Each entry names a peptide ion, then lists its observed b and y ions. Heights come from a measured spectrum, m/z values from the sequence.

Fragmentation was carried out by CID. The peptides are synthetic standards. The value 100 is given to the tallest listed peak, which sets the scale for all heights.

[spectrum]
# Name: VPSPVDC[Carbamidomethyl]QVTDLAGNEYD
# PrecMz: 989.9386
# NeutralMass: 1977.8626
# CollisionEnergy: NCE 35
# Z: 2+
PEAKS
284.160 [3] "b(3)";
297.108 [11] "y(2)";
381.213 [2] "b(4)";
426.151 [13] "y(3)";
480.282 [22] "b(5)";
540.194 [8] "y(4)";
595.309 [15] "b(6)";
597.215 [89] "y(5)";
668.252 [100] "y(6)";
755.339 [19] "b(7)";
781.336 [50] "y(7)";
883.398 [52] "b(8)";
896.363 [72] "y(8)";
982.466 [5] "b(9)";
997.411 [6] "y(9)"

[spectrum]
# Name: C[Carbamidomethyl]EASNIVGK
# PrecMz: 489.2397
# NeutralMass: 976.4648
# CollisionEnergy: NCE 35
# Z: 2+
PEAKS
147.113 [1] "y(1)";
204.134 [20] "y(2)";
208.647 [1] "y(4)^2+";
290.081 [28] "b(2)";
303.203 [20] "y(3)";
309.184 [1] "y(6)^2+";
344.703 [1] "y(7)^2+";
361.118 [19] "b(3)";
409.224 [1] "y(8)^2+";
416.287 [4] "y(4)";
448.150 [2] "b(4)";
530.330 [8] "y(5)";
562.193 [2] "b(5)";
617.362 [33] "y(6)";
675.277 [9] "b(6)";
688.399 [100] "y(7)";
774.345 [10] "b(7)";
817.441 [4] "y(8)";
831.367 [1] "b(8)"

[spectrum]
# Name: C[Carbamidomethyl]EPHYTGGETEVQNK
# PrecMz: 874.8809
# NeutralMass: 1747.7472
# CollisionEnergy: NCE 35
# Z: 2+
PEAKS
261.156 [1] "y(2)";
290.081 [2] "b(2)";
389.214 [3] "y(3)";
481.233 [1] "y(9)^2+";
488.283 [8] "y(4)";
516.198 [1] "b(9)^2+";
524.192 [5] "b(4)";
613.288 [2] "y(11)^2+";
617.325 [2] "y(5)";
631.243 [3] "b(11)^2+";
687.255 [21] "b(5)";
718.373 [7] "y(6)";
730.344 [100] "y(13)^2+";
744.807 [1] "b(13)^2+";
788.303 [10] "b(6)";
794.866 [1] "y(14)^2+";
801.828 [1] "b(14)^2+";
845.325 [8] "b(7)";
847.416 [7] "y(7)";
902.346 [1] "b(8)";
904.437 [5] "y(8)";
961.458 [17] "y(9)";
1031.389 [4] "b(9)";
1062.506 [30] "y(10)";
1132.436 [2] "b(10)";
1225.570 [24] "y(11)";
1261.479 [6] "b(11)";
1360.547 [7] "b(12)";
1362.628 [3] "y(12)";
1459.681 [7] "y(13)";
1488.606 [5] "b(13)";
1588.724 [1] "y(14)";
1602.649 [1] "b(14)"

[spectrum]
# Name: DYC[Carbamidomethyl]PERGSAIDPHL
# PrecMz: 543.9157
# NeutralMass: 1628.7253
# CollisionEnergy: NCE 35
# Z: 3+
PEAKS
241.124 [1] "y(4)^2+";
269.161 [3] "y(2)";
279.098 [12] "b(2)";
297.666 [2] "y(5)^2+";
333.184 [1] "y(6)^2+";
366.214 [63] "y(3)";
376.701 [1] "y(7)^2+";
405.211 [1] "y(8)^2+";
411.166 [4] "b(6)^2+";
439.128 [36] "b(3)";
481.241 [5] "y(4)";
483.193 [11] "b(8)^2+";
483.262 [11] "y(9)^2+";
518.711 [10] "b(9)^2+";
536.181 [6] "b(4)";
547.783 [1] "y(10)^2+";
575.253 [12] "b(10)^2+";
594.325 [10] "y(5)";
596.309 [80] "y(11)^2+";
632.767 [60] "b(11)^2+";
665.224 [7] "b(5)";
665.362 [7] "y(6)";
676.325 [100] "y(12)^2+";
681.293 [1] "b(12)^2+";
749.823 [2] "b(13)^2+";
752.394 [1] "y(7)";
809.415 [3] "y(8)";
821.325 [1] "b(6)";
878.346 [1] "b(7)";
965.378 [1] "b(8)";
965.516 [1] "y(9)";
1036.415 [2] "b(9)";
1149.499 [1] "b(10)"

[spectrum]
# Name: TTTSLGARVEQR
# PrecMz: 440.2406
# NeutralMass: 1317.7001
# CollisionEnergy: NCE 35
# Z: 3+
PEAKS
175.119 [7] "y(1)";
203.103 [17] "b(2)";
216.614 [1] "y(3)^2+";
266.148 [1] "y(4)^2+";
303.178 [3] "y(2)";
304.150 [1] "b(3)";
344.198 [1] "y(5)^2+";
379.717 [1] "y(6)^2+";
391.182 [1] "b(4)";
394.717 [3] "b(8)^2+";
408.228 [12] "y(7)^2+";
432.220 [1] "y(3)";
444.251 [1] "b(9)^2+";
464.770 [6] "y(8)^2+";
504.266 [1] "b(5)";
508.286 [12] "y(9)^2+";
508.772 [8] "b(10)^2+";
531.289 [1] "y(4)";
558.810 [100] "y(10)^2+";
561.288 [1] "b(6)";
572.801 [1] "b(11)^2+";
609.333 [7] "y(11)^2+";
632.325 [1] "b(7)";
687.390 [1] "y(5)";
788.426 [1] "b(8)";
815.448 [1] "y(7)";
887.495 [1] "b(9)"

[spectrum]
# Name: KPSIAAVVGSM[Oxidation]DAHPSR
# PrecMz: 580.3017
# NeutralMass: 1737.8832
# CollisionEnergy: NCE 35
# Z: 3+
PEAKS
175.119 [4] "y(1)";
180.106 [1] "y(3)^2+";
226.155 [9] "b(2)";
248.635 [4] "y(4)^2+";
249.158 [1] "b(5)^2+";
262.151 [3] "y(2)";
284.154 [7] "y(5)^2+";
284.676 [7] "b(6)^2+";
313.187 [2] "b(3)";
334.211 [1] "b(7)^2+";
341.667 [8] "y(6)^2+";
359.204 [66] "y(3)";
412.255 [2] "b(9)^2+";
415.185 [6] "y(7)^2+";
426.271 [7] "b(4)";
458.701 [7] "y(8)^2+";
487.211 [16] "y(9)^2+";
496.263 [25] "y(4)";
497.308 [10] "b(5)";
529.289 [3] "b(11)^2+";
536.746 [16] "y(10)^2+";
567.300 [12] "y(5)";
586.280 [4] "y(11)^2+";
586.803 [4] "b(12)^2+";
621.798 [27] "y(12)^2+";
622.321 [8] "b(13)^2+";
657.317 [15] "y(13)^2+";
667.414 [19] "b(7)";
682.327 [28] "y(6)";
690.851 [42] "b(14)^2+";
713.859 [8] "y(14)^2+";
739.377 [4] "b(15)^2+";
757.375 [32] "y(15)^2+";
766.482 [13] "b(8)";
782.893 [3] "b(16)^2+";
805.901 [100] "y(16)^2+";
823.504 [5] "b(9)";
829.362 [5] "y(7)";
910.536 [3] "b(10)";
916.394 [7] "y(8)";
973.416 [15] "y(9)";
1057.571 [1] "b(11)";
1072.484 [7] "y(10)";
1171.552 [1] "y(11)";
1172.598 [3] "b(12)";
1242.590 [1] "y(12)";
1243.635 [4] "b(13)";
1313.627 [1] "y(13)";
1380.694 [1] "b(14)";
1426.711 [1] "y(14)"